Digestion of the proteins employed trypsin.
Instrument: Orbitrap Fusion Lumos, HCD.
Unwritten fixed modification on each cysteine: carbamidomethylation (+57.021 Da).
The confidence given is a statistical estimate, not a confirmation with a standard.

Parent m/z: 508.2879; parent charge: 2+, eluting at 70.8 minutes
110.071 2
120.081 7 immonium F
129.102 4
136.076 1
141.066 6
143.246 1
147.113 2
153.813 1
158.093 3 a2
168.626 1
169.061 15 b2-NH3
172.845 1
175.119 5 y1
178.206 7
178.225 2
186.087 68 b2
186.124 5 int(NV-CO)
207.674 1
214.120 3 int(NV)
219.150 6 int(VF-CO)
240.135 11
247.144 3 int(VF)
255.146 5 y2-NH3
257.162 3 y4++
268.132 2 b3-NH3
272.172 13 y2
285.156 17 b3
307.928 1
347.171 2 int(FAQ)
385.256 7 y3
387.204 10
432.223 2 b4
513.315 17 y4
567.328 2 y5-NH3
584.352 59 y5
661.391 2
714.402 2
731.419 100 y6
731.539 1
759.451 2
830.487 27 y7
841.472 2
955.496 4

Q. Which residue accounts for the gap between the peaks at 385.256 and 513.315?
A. The gap comes to 128.059. The residue that fits is glutamine (Q), residue mass 128.059.

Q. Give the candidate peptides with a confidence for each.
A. ANVFAQLPR - 0.99

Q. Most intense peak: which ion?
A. The identity of the m/z 731.419 peak is y6: the last 6 residues (FAQLPR), charge 1+.